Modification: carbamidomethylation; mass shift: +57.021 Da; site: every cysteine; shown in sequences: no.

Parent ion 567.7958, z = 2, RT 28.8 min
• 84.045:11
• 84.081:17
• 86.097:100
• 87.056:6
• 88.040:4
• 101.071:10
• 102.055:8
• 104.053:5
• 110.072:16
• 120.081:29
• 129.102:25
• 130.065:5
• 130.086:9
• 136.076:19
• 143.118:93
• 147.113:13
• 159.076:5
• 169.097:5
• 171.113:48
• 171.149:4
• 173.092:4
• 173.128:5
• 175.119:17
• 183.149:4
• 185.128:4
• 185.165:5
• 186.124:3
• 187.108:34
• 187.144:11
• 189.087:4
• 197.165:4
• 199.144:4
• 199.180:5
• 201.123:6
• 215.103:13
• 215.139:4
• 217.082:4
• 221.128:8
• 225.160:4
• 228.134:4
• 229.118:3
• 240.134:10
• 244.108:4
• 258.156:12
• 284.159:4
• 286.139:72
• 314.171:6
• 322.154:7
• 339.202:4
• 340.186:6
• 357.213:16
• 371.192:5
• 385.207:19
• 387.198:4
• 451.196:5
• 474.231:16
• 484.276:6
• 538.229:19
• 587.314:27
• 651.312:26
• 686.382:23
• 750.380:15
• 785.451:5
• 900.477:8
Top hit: GIDVVLSEM(+15.99)R
Assignment confidence: almost certain, 99%
Modifications: oxidation on M9
Molecular formula: C47H83N13O17S
Bonds covered: 8 of 9
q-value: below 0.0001
Protein: Large ribosomal subunit protein bL28 (rpmB, B6EPP2)
Species: Aliivibrio salmonicida
Measured neutral mass: 1133.577 Da
Order taken from the database: G1-I2
What each peak is:
* 84.05 = E-H2O immonium
* 86.10 = L/I immonium
* 88.04 = D immonium
* 102.06 = E immonium
* 104.05 = M immonium
* 143.12 = a2
* 171.11 = b2
* 171.15 = int(VV-CO)
* 173.13 = int(LS-CO)
* 175.12 = y1
* 187.11 = int(DV-CO)
* 189.09 = int(SE-CO)
* 199.14 = int(VV)
* 201.12 = int(LS)
* 215.10 = int(DV)
* 217.08 = int(SE)
* 229.12 = int(ID)
* 258.16 = y2-CH4SO
* 286.14 = b3
* 314.17 = int(DVV)
* 322.15 = y2
* 357.21 = a4
* 385.21 = b4
* 387.20 = y3-CH4SO
* 451.20 = y3
* 474.23 = y8-NH3²⁺
* 484.28 = b5
* 538.23 = y4
* 587.31 = y5-CH4SO
* 651.31 = y5
* 686.38 = y6-CH4SO
* 750.38 = y6
* 785.45 = y7-CH4SO
* 900.48 = y8-CH4SO

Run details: The sample was obtained from Aliivibrio salmonicida LFI1238. Experimental condition: strain: LFI1238; medium: minimal medium with 1% beta-chitin as sole carbon source; time: mid-exponential phase. Digest: trypsin. Fragmentation was carried out by HCD, with Q Exactive as the instrument.